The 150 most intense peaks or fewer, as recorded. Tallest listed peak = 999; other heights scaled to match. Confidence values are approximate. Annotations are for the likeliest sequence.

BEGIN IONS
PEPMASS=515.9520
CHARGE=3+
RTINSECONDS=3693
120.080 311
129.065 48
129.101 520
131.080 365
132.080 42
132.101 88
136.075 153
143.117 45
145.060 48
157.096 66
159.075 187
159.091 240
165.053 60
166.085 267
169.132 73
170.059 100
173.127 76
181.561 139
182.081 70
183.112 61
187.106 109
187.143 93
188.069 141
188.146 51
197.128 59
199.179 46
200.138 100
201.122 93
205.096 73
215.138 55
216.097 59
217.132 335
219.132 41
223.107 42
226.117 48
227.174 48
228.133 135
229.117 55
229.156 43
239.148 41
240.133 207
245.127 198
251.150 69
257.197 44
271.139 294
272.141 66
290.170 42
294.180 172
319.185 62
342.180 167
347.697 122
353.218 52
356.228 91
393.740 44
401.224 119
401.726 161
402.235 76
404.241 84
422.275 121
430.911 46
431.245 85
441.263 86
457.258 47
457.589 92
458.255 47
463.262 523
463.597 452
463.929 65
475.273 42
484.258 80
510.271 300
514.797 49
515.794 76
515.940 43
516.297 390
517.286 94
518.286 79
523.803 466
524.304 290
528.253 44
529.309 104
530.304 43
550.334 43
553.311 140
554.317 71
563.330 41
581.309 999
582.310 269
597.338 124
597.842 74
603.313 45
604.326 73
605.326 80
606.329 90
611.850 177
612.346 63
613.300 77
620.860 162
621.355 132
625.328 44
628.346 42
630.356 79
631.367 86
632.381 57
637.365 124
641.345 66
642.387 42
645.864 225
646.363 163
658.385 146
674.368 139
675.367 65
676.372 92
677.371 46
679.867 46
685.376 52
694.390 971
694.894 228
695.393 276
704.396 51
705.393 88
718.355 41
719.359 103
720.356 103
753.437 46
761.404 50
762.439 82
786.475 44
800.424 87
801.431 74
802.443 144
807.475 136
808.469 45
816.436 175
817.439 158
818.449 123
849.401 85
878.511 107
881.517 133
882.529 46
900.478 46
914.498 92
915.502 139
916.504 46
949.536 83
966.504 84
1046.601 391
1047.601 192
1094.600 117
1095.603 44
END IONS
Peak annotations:
166.085	y1
294.180	y2
422.275	y3
550.334	y4
637.365	y5
319.185	y5^2
694.390	y6
347.697	y6^2
807.475	y7
404.241	y7^2
878.511	y8
949.536	y9
475.273	y9^2
1046.601	y10
523.803	y10^2
597.338	y11^2
645.864	y12^2
430.911	y12^3
463.262	y13^3
159.075	b2
676.372	y6-H2O
431.245	y8-NH3^2
685.376	y13-H2O^2
131.080	a2
228.133	a3
510.271	precursor-NH3^3
240.133	internal PAA
342.180	internal PPF
353.218	internal PAAI
484.258	internal PFPAA
581.309	internal PPFPAA
120.080	imm(F)
463.597	y13^3 isotope
463.929	y13^3 2nd isotope
524.304	y10^2 isotope
582.310	internal PPFPAA isotope
597.842	y11^2 isotope
646.363	y12^2 isotope
677.371	y6-H2O isotope
695.393	y6 isotope
1047.601	y10 isotope
Call: SAPPFPAAIGSQKKF
How sure: firm, 99%
Modified residues: none; Molecular formula: C73H112N18O19; Bond coverage: 13 of 14; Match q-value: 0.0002; From protein: PH and SEC7 domain-containing protein 3 (PSD3, Q9NYI0); Location: 901-915; Protein's organism: Homo sapiens; Order not shown by the fragments: S1-A2

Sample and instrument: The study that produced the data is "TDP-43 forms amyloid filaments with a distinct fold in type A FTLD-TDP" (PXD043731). Sample organism: Homo sapiens. Peptides were generated by digestion with chymotrypsin. Instrument and fragmentation method: Orbitrap Eclipse, HCD.